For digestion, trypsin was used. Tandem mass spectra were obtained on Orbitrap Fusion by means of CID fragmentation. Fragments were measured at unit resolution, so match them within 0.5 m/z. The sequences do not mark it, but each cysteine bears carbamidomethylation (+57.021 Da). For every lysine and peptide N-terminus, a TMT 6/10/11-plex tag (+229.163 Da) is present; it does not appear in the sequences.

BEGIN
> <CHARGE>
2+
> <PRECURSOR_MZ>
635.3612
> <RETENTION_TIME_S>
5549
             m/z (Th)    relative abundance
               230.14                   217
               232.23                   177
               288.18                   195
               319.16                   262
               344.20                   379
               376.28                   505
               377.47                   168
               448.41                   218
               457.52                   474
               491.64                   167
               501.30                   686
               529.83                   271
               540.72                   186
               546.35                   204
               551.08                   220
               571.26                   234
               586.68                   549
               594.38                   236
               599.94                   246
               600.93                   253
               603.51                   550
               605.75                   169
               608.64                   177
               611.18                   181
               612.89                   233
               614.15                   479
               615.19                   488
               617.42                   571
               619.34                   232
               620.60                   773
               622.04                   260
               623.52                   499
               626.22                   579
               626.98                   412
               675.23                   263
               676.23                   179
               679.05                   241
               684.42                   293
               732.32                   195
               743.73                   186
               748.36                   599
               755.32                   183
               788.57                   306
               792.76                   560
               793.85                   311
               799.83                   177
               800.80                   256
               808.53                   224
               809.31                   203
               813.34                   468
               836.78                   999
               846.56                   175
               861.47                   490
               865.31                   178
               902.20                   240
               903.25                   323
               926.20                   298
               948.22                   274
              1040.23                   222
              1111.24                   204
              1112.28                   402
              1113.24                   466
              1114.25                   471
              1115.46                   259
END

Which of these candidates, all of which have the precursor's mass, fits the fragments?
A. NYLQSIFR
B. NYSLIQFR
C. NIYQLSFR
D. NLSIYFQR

C: NIYQLSFR.

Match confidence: 0.98
Peak annotations:
- 344.20: b1
- 457.52: b2
- 626.22: p-H2O++
- 748.36: b4
- 813.34: y6
- 861.47: b5